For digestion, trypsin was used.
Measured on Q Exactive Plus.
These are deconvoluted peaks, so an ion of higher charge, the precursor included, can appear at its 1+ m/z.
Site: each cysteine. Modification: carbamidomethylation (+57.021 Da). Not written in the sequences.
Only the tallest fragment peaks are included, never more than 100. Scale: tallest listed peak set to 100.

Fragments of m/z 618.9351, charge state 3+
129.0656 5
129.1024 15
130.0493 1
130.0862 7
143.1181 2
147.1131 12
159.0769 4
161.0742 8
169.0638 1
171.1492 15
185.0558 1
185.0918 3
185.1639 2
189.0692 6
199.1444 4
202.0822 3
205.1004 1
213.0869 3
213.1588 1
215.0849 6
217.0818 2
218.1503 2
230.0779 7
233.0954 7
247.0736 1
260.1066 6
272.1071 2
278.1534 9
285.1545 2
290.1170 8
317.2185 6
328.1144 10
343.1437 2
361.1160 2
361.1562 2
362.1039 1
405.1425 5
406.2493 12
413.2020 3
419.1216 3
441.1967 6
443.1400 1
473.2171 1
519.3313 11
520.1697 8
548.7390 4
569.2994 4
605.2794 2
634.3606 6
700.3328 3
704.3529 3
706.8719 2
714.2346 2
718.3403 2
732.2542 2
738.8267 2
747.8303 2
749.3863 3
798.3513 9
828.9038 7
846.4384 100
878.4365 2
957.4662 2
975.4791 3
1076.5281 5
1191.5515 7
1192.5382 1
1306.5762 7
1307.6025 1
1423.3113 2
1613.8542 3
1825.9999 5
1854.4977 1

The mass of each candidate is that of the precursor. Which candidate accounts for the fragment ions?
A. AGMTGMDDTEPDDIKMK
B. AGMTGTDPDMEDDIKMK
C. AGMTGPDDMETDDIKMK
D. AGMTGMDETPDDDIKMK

A
Matched b and y ions per candidate: 16 for A, 12 for B, 11 for C and 13 for D.

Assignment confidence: 99%
What each peak is: 846.4384 y7; 129.1024 y1-H2O; 147.1131 y1; 406.2493 y3; 519.3313 y4; 328.1144 int(PDD); 798.3513 y14²⁺; 278.1534 y2; 161.0742 int(GM-CO); 290.1170 int(GMT); 1306.5762 y11; 233.0954 int(MT); 130.0862 y1-NH3; 1191.5515 y10; 634.3606 y5; 441.1967 int(PDDI); 189.0692 int(GM); 260.1066 b3; 215.0849 int(MT-H2O); 405.1425 int(TGMD); 129.0656 b2; 1076.5281 y9; 159.0769 int(TG); 749.3863 y6; 700.3328 int(PDDIKM); 975.4791 y8; 213.0869 int(PD); 185.0918 int(PD-CO); 419.1216 int(GMDD); 957.4662 y8-H2O; 747.8303 y13²⁺; 361.1562 b4; 738.8267 y13-H2O²⁺; 343.1437 b4-H2O; 272.1071 int(GMT-H2O); 217.0818 int(DT); 362.1039 int(MDD); 247.0736 int(MD); 205.1004 int(MT-CO)